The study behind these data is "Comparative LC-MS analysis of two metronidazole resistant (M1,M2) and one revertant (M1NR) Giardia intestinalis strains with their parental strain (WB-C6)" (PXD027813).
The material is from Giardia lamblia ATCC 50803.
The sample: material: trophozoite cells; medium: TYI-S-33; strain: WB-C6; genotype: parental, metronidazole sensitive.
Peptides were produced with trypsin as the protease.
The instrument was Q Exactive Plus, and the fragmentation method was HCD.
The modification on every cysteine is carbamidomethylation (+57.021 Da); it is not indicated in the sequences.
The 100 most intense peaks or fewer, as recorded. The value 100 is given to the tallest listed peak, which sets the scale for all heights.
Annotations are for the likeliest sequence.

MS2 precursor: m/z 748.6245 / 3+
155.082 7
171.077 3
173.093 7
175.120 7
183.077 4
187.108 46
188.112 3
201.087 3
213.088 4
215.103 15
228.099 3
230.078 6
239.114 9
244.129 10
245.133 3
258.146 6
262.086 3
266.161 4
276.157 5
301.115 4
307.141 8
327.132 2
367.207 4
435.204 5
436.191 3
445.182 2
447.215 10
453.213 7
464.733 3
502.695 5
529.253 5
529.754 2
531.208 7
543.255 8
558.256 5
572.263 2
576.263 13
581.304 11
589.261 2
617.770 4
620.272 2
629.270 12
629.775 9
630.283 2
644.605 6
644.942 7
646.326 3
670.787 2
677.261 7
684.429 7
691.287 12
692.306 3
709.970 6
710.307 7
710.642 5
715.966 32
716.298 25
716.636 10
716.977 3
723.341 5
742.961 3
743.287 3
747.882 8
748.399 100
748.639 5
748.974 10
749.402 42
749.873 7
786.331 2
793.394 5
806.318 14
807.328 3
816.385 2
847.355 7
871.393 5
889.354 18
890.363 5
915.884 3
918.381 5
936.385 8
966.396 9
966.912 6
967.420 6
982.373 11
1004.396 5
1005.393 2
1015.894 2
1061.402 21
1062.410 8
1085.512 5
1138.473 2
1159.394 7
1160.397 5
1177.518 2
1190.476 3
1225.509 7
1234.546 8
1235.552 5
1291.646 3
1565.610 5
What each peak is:
187.108  a2
188.112  a2+i
213.088  int PD
215.103  b2
239.114  int TH
258.146  y2-H2O
266.161  int HK
276.157  y2
301.115  int EGN
367.207  int THK
435.204  b4-H2O
445.182  y8-H3PO4^2
447.215  y4
453.213  b4
502.695  y9-H3PO4^2
531.208  y10-H3PO4^2
543.255  b9^2
558.256  y5-H2O
576.263  y5
581.304  b5
620.272  b11-H2O^2
629.270  b11^2
629.775  b11^2+i
670.787  b12-H3PO4^2
677.261  y12-H3PO4^2
691.287  y6
715.966  parent-H3PO4^3
716.298  parent-H3PO4^3+i
716.636  parent-H3PO4^3+2i
716.977  parent-H3PO4^3+3i
742.961  parent-NH3^3
793.394  b7
806.318  y7
807.328  y7+i
847.355  y15-H3PO4^2
889.354  y8-H3PO4
890.363  y8-H3PO4+i
915.884  y16-H3PO4^2
966.396  y17-H3PO4^2
1004.396  y9-H3PO4
1005.393  y9-H3PO4+i
1061.402  y10-H3PO4
1062.410  y10-H3PO4+i
1085.512  b9
1159.394  y10
1160.397  y10+i
1565.610  y14-H3PO4
Leading candidate: DVTHKPDYEGDT(ph)DDEGNEK
Assignment confidence: 99%
Modified residues: phosphorylation on T12 | Theoretical neutral mass: 2242.8539 Da | Intensity explained: 51% | Bonds covered: 11 of 18 | Neutral mass: 2242.852 Da | Residues the ladder does not order: D1-V2, T3-H4, P6-D7, Y8-E9, G10-D11, G16-N17, E18-K19